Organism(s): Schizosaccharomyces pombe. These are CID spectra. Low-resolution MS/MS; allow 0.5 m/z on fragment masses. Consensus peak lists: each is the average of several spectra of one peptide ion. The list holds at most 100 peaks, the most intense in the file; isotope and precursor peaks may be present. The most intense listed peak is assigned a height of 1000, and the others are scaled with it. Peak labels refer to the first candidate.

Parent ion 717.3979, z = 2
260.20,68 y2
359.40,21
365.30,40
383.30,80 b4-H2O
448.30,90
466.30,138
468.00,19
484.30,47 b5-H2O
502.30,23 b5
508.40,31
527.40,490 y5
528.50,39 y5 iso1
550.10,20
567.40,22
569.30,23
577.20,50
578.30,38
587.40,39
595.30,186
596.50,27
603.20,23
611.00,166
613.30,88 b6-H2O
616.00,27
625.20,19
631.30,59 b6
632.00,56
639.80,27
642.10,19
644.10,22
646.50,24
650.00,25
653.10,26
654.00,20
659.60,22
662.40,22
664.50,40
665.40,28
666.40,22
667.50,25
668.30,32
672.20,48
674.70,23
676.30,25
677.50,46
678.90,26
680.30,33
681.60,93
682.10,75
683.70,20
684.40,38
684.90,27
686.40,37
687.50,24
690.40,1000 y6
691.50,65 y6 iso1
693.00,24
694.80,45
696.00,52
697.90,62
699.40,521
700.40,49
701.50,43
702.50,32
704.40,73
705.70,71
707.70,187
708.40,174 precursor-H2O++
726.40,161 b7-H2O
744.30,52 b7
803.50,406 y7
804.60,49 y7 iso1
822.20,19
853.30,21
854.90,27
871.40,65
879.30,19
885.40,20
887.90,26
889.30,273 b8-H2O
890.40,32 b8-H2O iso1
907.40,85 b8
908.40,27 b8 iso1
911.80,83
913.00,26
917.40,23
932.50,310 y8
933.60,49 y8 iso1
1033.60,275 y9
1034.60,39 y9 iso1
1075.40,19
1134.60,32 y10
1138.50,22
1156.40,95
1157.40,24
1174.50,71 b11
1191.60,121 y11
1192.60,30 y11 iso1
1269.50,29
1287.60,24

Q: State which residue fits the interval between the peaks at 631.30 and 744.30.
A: The two peaks differ by 113.00; this matches leucine or isoleucine (L/I), residue mass 113.08.

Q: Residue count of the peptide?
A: Its length is 13 residues.

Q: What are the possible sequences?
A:
1) ELGTTELYPAVLK, 0.99

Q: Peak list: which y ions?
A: y2, y5, y6, y7, y8, y9, y10 and y11.